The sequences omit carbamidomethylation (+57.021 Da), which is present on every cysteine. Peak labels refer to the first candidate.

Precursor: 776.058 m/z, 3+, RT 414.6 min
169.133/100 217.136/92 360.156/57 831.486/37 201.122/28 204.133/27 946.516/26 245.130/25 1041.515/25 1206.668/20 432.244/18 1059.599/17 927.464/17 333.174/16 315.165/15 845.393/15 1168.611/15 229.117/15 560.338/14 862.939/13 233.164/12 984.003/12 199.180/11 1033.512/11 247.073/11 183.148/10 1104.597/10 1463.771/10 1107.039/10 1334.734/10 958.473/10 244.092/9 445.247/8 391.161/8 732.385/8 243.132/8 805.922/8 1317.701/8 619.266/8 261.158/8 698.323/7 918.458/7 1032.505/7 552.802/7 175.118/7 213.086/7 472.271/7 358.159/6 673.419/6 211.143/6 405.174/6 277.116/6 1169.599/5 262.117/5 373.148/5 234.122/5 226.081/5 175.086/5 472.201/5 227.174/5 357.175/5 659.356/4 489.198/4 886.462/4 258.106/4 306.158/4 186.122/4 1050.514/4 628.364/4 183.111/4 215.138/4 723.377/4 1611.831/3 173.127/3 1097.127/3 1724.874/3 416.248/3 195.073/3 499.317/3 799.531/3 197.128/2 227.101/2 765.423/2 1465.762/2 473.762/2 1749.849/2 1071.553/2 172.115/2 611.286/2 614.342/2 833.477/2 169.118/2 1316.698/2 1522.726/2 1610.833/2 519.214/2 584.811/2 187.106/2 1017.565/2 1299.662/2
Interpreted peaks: 186.122 = y2-18; 187.106 = y2-17; 197.128 = TI-18 internal; 201.122 = DI-28 internal; 204.133 = y2; 215.138 = TI internal; 217.136 = a2; 226.081 = EN-18 internal; 229.117 = DI internal; 233.164 = FL-28 internal; 234.122 = NF-28 internal; 243.132 = IE internal; 244.092 = EN internal; 245.130 = b2; 247.073 = MD internal; 258.106 = EQ internal; 261.158 = FL internal; 262.117 = NF internal; 277.116 = FE internal; 315.165 = y3-18; 333.174 = y3; 357.175 = IEN internal; 358.159 = DIE internal; 360.156 = b3; 373.148 = ENF-18 internal; 391.161 = ENF internal; 405.174 = FEQ internal; 416.248 = y8^2; 432.244 = y4; 472.201 = DIEN internal; 473.762 = y9^2; 489.198 = MDIE internal; 519.214 = NFEQ internal; 560.338 = y5; 659.356 = y12-17^2; 673.419 = y6; 723.377 = y13-18^2; 732.385 = y13^2; 805.922 = y14^2; 831.486 = y8; 862.939 = y15^2; 918.458 = y16-18^2; 927.464 = y16^2; 946.516 = y9; 984.003 = y17^2; 1032.505 = y18-18^2; 1041.515 = y18^2; 1059.599 = y10; 1107.039 = y19^2; 1206.668 = y11; 1317.701 = y12-17; 1334.734 = y12; 1463.771 = y13; 1610.833 = y14; 1611.831 = y14 13C; 1724.874 = y15
Potential peptides:
* IMDIENFEQFLN(deam)GTIKVEGK - 0.99
Share of listed intensity explained: 68%
Bond coverage: 17 of 19
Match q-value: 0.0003
Protein: Large ribosomal subunit protein eL22 (TRIADDRAFT_18459, B3RI65)
Location: 21-40
Measured neutral mass: 2325.152 Da

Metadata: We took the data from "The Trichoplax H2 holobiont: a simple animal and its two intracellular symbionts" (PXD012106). The biological material was derived from Trichoplax sp. H2. Experimental condition: material: whole animals. Proteins were cut into peptides with trypsin. The mass spectrometer used was Q Exactive, with HCD as the fragmentation method.